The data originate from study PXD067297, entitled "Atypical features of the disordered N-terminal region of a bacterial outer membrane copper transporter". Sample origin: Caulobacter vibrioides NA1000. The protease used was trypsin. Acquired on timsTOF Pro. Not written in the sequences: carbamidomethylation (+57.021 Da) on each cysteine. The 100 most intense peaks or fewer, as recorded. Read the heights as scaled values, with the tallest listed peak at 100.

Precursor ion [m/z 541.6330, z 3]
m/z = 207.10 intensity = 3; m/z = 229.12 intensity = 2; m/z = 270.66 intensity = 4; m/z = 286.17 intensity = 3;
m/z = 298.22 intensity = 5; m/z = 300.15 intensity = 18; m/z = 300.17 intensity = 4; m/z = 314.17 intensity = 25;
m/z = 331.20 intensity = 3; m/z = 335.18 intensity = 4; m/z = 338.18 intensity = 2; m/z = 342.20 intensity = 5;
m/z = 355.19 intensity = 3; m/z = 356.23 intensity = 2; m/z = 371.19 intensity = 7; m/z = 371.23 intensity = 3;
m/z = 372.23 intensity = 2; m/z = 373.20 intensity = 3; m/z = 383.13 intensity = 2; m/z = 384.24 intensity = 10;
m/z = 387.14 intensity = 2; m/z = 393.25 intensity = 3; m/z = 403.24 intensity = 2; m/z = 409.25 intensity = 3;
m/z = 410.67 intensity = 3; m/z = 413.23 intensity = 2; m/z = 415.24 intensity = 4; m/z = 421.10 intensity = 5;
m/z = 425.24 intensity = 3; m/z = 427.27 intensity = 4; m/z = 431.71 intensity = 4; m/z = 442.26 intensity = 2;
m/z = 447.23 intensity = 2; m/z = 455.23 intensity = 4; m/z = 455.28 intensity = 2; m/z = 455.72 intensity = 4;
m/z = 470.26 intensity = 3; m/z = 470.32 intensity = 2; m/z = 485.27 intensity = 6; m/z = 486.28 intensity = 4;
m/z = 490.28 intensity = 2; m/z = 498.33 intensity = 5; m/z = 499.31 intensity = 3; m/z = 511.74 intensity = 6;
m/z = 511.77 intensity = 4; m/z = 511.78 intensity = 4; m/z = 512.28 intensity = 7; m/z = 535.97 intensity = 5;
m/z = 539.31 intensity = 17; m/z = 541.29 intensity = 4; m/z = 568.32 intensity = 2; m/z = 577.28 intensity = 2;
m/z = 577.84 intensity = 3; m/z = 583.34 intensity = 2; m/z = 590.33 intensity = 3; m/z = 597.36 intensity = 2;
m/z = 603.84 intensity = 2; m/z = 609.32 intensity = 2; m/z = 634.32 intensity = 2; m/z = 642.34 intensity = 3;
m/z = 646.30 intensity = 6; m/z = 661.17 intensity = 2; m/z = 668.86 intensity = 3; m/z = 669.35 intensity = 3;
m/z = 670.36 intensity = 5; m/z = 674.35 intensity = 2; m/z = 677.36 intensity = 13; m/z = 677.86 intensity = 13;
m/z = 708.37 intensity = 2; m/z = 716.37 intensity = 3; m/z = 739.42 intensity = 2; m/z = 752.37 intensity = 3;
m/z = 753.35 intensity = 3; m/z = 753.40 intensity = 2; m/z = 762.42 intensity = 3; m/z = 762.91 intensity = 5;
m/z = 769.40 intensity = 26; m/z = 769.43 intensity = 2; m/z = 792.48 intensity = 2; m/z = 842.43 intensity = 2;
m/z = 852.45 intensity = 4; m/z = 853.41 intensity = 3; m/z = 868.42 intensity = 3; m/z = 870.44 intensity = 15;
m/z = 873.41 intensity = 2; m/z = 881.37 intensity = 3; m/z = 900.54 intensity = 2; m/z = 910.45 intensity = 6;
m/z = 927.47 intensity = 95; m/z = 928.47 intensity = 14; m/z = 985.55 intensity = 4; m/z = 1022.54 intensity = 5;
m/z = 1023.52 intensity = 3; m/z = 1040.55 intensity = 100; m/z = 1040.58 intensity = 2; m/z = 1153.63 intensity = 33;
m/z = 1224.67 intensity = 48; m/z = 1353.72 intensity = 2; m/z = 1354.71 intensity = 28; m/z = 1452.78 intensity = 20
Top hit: VAVEAILGTTEHNIR (confidence 0.99)
Error: -1.0 ppm | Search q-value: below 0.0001 | Source protein: OmpW family outer membrane cation channel (ompW, A0A0H3C811) | Residues: 81-95 | Measured neutral mass: 1621.877 Da
Assigned peaks:
y4	539.31
y6	769.40
y7	870.44
y8	927.47
y9	1040.55
y10	1153.63
y11	1224.67
y12	1353.72
y12(2+)	677.36
y13	1452.78
y14(2+)	762.42
b5	470.26
y6-NH3	752.37
y7-NH3	853.41
y8-H2O(2+)	455.23
y8-NH3(2+)	455.72
y9-H2O	1022.54
y9-NH3	1023.52
y9-H2O(2+)	511.77
y10-H2O(2+)	568.32
y11-H2O(2+)	603.84
internal VE	229.12
internal EAI	314.17
internal AVEA	371.19
y12(2+) M+1	677.86
y8 M+1	928.47